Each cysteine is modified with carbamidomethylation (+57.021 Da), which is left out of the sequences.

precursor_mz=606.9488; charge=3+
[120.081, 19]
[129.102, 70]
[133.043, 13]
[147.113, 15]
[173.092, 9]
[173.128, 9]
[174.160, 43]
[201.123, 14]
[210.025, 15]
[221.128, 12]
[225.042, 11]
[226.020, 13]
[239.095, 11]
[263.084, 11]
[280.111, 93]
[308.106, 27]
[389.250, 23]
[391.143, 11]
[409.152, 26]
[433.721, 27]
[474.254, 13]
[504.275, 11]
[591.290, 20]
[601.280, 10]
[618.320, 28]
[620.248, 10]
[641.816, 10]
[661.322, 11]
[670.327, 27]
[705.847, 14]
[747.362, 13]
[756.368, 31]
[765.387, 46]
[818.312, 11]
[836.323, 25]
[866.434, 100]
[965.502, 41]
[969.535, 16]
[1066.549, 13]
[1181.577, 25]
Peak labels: {"147.113": "y1 +K", "389.250": "y4 +GGK", "504.275": "y5 +D", "618.320": "y6 +N", "765.387": "y7 +F", "866.434": "y8 +T", "433.721": "y8++", "965.502": "y9 +V", "1066.549": "y10 +T", "1181.577": "y11 +N[Deamidated]", "591.290": "y11++", "641.816": "y12++ +T", "670.327": "y13++ +G", "705.847": "y14++ +A", "756.368": "y15++ +T", "308.106": "b2 +CF", "409.152": "b3 +T", "129.102": "y1-H2O", "474.254": "y9-H2O++", "661.322": "y13-H2O++", "747.362": "y15-H2O++", "391.143": "b3-H2O", "620.248": "b6-H2O", "836.323": "b8-H2O", "133.043": "a1", "280.111": "a2", "173.092": "internal TA", "173.128": "internal TV-CO", "201.123": "internal TV", "120.081": "imm F"}
Match: CFTAGTN[Deamidated]TVTFNDGGKK
Est. probability: 99%
Also possible: none
Theoretical neutral mass: 1817.8254 Da
Precursor error: -0.5 ppm
Share of listed intensity explained: 84%
Protein: Agglutinin-like protein 3 (ALS3, Q59L12)
Taxon: Candida albicans
Measured neutral mass: 1817.825 Da
Residues the ladder does not order: C1-F2, G14-K16

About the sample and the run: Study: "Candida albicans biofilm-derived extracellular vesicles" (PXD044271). The sample derives from Candida albicans. Sample details: strain: SC5314; material: biofilm-derived extracellular vesicles; medium: RPMI 1640 with HEPES; time: 48 h biofilm growth. The peptides result from digestion with trypsin. Which instrument? Q Exactive HF.